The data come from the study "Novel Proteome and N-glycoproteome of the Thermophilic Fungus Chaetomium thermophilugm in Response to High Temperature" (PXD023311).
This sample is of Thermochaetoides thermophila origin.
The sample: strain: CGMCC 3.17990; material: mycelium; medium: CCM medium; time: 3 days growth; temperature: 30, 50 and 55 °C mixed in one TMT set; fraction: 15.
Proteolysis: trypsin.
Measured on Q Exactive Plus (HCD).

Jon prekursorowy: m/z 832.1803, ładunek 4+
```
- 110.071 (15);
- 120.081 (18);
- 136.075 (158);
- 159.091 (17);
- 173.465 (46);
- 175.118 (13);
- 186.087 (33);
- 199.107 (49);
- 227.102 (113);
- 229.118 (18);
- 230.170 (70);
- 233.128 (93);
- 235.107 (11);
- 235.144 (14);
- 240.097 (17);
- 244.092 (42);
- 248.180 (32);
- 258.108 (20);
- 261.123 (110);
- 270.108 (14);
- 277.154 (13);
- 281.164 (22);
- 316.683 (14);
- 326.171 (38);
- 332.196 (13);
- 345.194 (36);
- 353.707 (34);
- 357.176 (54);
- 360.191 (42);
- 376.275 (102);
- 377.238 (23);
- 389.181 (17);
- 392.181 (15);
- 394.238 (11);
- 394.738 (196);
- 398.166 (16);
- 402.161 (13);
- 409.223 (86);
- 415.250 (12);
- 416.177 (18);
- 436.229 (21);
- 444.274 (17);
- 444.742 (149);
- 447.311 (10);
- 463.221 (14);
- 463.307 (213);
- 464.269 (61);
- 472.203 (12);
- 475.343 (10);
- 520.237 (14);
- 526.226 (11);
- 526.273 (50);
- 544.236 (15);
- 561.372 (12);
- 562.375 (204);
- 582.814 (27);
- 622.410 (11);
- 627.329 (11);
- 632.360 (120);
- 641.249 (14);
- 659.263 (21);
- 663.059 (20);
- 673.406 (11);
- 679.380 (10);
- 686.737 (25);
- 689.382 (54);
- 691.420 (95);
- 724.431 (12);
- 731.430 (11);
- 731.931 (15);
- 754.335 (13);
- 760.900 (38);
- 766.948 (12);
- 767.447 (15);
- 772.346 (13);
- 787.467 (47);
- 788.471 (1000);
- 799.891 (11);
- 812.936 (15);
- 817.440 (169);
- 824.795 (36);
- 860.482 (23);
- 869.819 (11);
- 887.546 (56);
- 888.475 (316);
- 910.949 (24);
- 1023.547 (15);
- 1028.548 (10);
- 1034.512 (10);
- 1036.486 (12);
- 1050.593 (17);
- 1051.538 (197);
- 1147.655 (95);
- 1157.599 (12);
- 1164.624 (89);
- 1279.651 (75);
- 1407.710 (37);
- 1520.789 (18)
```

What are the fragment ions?
120.081: F immonium, 136.075: Y immonium, 186.087: internal-GQ, 199.107: internal-PE-CO, 227.102: internal-PE, 229.118: internal-LD, 230.170: cleaved tag, 233.128: internal-PY-CO, 235.107: internal-AY, 240.097: internal-EQ-H2O, 244.092: internal-DQ, 258.108: internal-EQ, 261.123: internal-PY, 277.154: internal-YL, 326.171: internal-VPE, 357.176: internal-LDQ, 360.191: internal-PYV, 376.275: y1, 377.238: b1, 389.181: internal-QPY, 392.181: internal-YLD, 394.738: y5^2, 402.161: internal-DQGT, 416.177: internal-QGTE, 444.274: y6^2, 463.221: internal-AYLD, 463.307: y2, 464.269: b2, 472.203: internal-DQLD, 520.237: internal-YLDQ, 562.375: y3, 632.360: b4, 673.406: y4-H2O, 689.382: b5, 691.420: y4, 788.471: y5, 817.440: b6, 860.482: a7, 887.546: y6, 888.475: b7, 1023.547: a8, 1034.512: b8-NH3, 1050.593: y7, 1051.538: b8, 1147.655: y8, 1164.624: b9, 1279.651: b10, 1407.710: b11, 1520.789: b12

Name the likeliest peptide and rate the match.
1) [TMT6plex]-FSPAGQAYLDQLDQGTEQPYVPEVSK[TMT6plex] [99%]

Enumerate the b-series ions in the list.
b1, b2, b4, b5, b6, b7, b8, b9, b10, b11 and b12.

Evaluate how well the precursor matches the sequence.
Since the calculated m/z is 832.1803, the error works out to 0.0 ppm.

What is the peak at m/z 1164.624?
Assignment for m/z 1164.624: b9, i.e. the first 9 residues (FSPAGQAYL), charge 1+.

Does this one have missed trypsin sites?
No missed cleavages.